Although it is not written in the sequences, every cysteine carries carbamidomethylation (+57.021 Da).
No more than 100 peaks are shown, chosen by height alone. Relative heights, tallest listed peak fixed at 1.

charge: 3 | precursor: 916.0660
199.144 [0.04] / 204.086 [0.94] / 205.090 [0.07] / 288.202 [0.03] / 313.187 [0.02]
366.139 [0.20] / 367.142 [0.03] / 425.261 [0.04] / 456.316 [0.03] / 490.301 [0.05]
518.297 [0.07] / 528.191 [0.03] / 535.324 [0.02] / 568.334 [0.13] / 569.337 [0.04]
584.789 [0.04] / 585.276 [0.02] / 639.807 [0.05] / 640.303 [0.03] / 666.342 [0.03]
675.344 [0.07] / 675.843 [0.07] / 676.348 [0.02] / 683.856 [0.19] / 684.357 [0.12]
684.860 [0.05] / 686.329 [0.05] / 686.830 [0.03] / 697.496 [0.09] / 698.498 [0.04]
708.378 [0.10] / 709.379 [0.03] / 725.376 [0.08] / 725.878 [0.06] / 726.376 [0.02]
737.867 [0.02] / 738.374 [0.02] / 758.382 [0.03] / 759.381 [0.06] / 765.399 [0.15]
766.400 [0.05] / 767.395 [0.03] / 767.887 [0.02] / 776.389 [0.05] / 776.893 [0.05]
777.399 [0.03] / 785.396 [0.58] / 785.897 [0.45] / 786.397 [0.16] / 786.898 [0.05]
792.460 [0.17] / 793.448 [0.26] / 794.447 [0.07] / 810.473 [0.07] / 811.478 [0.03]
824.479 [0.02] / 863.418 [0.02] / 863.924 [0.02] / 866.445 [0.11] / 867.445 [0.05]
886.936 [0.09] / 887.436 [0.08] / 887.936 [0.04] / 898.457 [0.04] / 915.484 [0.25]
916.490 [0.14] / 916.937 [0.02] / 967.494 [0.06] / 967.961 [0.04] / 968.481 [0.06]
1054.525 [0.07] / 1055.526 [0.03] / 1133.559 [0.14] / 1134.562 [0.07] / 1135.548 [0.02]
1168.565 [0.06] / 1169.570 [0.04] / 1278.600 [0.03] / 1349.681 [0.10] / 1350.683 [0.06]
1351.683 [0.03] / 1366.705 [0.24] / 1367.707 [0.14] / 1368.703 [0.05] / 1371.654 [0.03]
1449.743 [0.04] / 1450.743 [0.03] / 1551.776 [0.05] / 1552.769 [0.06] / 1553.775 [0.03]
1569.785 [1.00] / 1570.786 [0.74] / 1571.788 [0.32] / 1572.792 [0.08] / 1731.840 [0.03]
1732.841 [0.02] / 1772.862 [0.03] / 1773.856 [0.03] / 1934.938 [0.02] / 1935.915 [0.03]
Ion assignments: y(2) +LR (288.202), y(3) +H (425.261), y(6) +PGE (708.378), y(7) +G (765.399), y(8) +T (866.445), y(9) +T (967.494), y(10) +S (1054.525), y(11) +N (1168.565), y(11)^2 (584.789), b(2) +VV (199.144), b(3) +N (313.187), ox HexNAc (204.086), ox HexHexNAc (366.139), ox Hex2HexNAc (528.191), Y0^2 (683.856), Y1^2 (785.396), Y2^2 (886.936), Y3^2 (967.961), Y0 (1366.705), Y1 (1569.785), Y2 (1772.862), ox HexNAc iso1 (205.090), ox HexHexNAc iso1 (367.142), Y0^2 iso1 (684.357), Y0^2 iso2 (684.860), y(6) iso1 (709.379), y(7) iso1 (766.400), Y1^2 iso1 (785.897), Y1^2 iso2 (786.397), Y1^2 iso3 (786.898), y(8) iso1 (867.445), Y2^2 iso1 (887.436), Y2^2 iso2 (887.936), y(10) iso1 (1055.526), y(11) iso1 (1169.570), Y0 iso1 (1367.707), Y0 iso2 (1368.703), Y1 iso1 (1570.786), Y1 iso2 (1571.788), Y1 iso3 (1572.792), Y2 iso1 (1773.856)
Candidate: VVN[Glycan:HexNAc2Hex6]STTGPGEHLR at M+1
Posterior probability: 0.90
Modified residues: an N-glycan of composition HexNAc2Hex6 on N3
Matched intensity: 67%
Cleavages seen: 8 of 12
Observed mass: 2745.176 Da (M+1 peak)
Residues the ladder does not order: P8-E10, L12-R13

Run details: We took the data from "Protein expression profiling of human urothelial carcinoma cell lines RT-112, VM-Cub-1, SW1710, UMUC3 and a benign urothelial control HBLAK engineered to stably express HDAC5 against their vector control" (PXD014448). This one is from Homo sapiens. Recorded for this sample: strain: HBLAK; material: cultured cells; genotype: empty vector control; health: benign urothelial; medium: CnT-Prime epithelial culture medium. Protease: trypsin. The peptide ions were fragmented by HCD; the mass spectrometer was Q Exactive.